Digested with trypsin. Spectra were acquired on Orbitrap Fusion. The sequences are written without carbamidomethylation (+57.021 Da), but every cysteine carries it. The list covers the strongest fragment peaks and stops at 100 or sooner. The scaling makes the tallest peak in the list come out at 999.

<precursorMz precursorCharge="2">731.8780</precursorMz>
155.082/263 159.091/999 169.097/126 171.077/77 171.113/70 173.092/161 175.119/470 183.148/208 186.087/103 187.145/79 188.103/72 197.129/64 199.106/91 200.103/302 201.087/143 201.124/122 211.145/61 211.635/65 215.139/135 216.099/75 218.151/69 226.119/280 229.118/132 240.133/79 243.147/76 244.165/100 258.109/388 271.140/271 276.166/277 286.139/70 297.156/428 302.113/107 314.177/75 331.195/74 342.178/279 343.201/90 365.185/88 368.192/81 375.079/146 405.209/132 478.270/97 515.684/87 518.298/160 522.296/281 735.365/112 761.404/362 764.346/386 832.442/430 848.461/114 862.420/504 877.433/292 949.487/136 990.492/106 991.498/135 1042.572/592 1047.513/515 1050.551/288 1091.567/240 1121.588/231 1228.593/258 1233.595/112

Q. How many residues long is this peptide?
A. It has 15 residues.

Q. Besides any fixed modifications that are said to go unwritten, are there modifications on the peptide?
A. Yes. Modification(s): oxidation on M13.

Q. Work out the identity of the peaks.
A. y2 218.151 | y3 365.185 | y4 478.270 | y6 735.365 | y7 848.461 | y9 1050.551 | y10 1121.588 | b4 271.140 | b5 342.178 | y2-17 201.124 | b13-17 1228.593 | a4 243.147

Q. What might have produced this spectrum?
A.
#1 AAAGAATTLEQLM[+15.9949]AK | almost certain

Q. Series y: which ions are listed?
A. y2, y3, y4, y6, y7, y9 and y10.

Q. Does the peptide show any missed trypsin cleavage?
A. Missed cleavages: none.